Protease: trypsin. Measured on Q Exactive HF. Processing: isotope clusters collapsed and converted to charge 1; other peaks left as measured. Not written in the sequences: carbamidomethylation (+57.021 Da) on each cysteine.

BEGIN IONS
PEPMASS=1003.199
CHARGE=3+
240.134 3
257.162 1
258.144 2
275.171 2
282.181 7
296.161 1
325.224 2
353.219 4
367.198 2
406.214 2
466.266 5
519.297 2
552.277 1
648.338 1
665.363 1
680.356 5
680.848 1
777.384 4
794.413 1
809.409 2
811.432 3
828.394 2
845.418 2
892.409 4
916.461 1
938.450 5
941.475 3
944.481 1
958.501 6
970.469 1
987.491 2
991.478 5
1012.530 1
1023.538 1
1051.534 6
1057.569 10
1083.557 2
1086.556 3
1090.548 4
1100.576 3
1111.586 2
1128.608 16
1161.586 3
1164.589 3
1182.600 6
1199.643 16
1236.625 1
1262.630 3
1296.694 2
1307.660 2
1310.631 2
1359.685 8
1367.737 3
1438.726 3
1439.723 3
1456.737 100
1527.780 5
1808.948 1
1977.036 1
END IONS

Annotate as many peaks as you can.
1456.737 y13; 1128.608 b11; 1199.643 b12; 1057.569 b10; 1359.685 y12; 282.181 internal PAL; 958.501 b9; 991.478 y8; 1527.780 y14; 466.266 internal PPTAV; 353.219 internal APAL; 892.409 y7; 777.384 y6; 1090.548 y9; 1262.630 y11; 1439.723 y13-NH3; 1438.726 y13-H2O; 941.475 b9-NH3; 240.134 internal AAP; 1367.737 b14; 1161.586 y10; 811.432 b8; 367.198 b4-NH3; 406.214 y3; 1111.586 b11-NH3; 1296.694 b13; 519.297 y4; 258.144 y2-NH3; 275.171 y2; 794.413 b8-NH3; 552.277 b6-NH3; 1808.948 y17; 257.162 y2-H2O; 296.161 internal PPT; 665.363 b7-NH3; 648.338 y5

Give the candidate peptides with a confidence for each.
LVGNNALEFVAAPALAPPTAVVDEELMQK
Certainty: 0.99

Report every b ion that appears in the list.
b8, b9, b10, b11, b12, b13 and b14.